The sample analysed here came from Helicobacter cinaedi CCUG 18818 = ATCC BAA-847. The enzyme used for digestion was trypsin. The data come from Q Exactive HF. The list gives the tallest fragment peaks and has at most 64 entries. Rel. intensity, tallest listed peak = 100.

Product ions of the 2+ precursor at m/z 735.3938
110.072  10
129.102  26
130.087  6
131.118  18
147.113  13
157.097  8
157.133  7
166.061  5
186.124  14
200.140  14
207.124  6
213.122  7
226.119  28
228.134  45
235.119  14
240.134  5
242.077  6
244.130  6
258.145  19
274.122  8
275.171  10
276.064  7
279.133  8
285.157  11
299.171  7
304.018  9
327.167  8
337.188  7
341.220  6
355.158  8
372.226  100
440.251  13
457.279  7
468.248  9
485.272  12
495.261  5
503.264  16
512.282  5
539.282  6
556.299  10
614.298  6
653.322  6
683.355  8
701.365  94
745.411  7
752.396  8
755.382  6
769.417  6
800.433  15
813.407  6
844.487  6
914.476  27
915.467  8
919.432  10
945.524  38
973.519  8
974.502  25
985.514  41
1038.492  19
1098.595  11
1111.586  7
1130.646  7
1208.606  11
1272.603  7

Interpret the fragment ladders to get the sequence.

For the precursor at m/z 735.3938 in charge state 2+, the neutral mass is 1468.773 Da.

Series: y; read from: C-terminus; start: water plus a proton (19.018):
y1 147.113: +128.095 = K
y2 275.171: +128.058 = Q
y3 372.226: +97.055 = P
y4 503.264: +131.038 = M
y6 701.365: +198.101 = a gap (could be P + T, in either order)
y7 800.433: +99.068 = V
y8 914.476: +114.043 = N
y9 985.514: +71.038 = A
y10 1098.595: +113.081 = L/I
Subtract the last y ion from the whole peptide (MH+): 371.19 = a gap of unknown composition

b series from the N-terminal end, starting value H+ (1.007):
b? 258.145: +257.138 = a gap (could be E + K, or R + T, in either order)
b? 485.272: +227.127 = a gap (could be A + R, or L/I + N, or Q + V, in either order)
b? 769.417: +284.145 = a gap (could be F + H, or Q + R, in either order)

From b 258.145, y 1098.595 and the neutral mass: 114.05 = N

Sequence with mass gaps: {257.138}NLANV{198.101}MPQK. I and L are not distinguished.

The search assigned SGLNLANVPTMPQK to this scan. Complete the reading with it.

Gap 257.138 -> SGL (257.138)
Gap 198.101 -> PT (198.100)
Calculated mass 1468.771 Da; observed 1468.773 Da.

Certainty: 99%
Annotated peaks:
m/z 372.226: y3
m/z 701.365: y6
m/z 228.134: int. LN
m/z 985.514: y9
m/z 226.119: int. PQ
m/z 914.476: y8
m/z 129.102: y1-18
m/z 258.145: b3
m/z 503.264: y4
m/z 800.433: y7
m/z 200.140: int. LN-28
m/z 147.113: y1
m/z 485.272: b5
m/z 285.157: int. GLN
m/z 1098.595: y10
m/z 275.171: y2
m/z 468.248: b5-17
m/z 683.355: y6-18
m/z 752.396: b8-17
m/z 355.158: b4-17
m/z 299.171: int. NLA
m/z 457.279: a5
m/z 539.282: b6-17
m/z 769.417: b8
m/z 341.220: int. LNL
m/z 130.087: y1-17
m/z 653.322: b7-17
m/z 240.134: b3-18